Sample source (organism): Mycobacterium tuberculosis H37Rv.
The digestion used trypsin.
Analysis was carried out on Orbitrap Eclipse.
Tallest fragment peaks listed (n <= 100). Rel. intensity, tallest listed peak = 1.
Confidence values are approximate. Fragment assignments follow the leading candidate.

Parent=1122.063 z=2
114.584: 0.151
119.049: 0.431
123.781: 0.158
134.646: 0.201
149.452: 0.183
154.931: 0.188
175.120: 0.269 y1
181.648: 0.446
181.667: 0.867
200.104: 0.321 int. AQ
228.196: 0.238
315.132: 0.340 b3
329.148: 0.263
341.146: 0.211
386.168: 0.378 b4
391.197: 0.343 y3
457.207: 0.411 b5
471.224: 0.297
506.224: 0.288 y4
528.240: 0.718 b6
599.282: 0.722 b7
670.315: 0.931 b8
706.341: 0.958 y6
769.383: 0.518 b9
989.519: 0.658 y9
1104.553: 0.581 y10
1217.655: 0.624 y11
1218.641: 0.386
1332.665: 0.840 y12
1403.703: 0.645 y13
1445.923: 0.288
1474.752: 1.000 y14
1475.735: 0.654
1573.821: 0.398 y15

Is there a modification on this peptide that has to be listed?
No reportable modification.

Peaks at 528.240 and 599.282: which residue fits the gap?
Observed difference: 71.042. Matching residue: alanine (A). Residue mass: 71.037.

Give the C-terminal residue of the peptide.
It is arginine (R).

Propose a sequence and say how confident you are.
DAQAAAAAVAADIDALVSLDTDR
How sure: very high

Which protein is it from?
NAD-specific glutamate dehydrogenase (gdh, O53203), residues 716 to 738.

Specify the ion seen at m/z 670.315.
mz=670.315; ion=b8; description=the first 8 residues (DAQAAAAA), charge 1+

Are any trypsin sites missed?
The peptide contains none.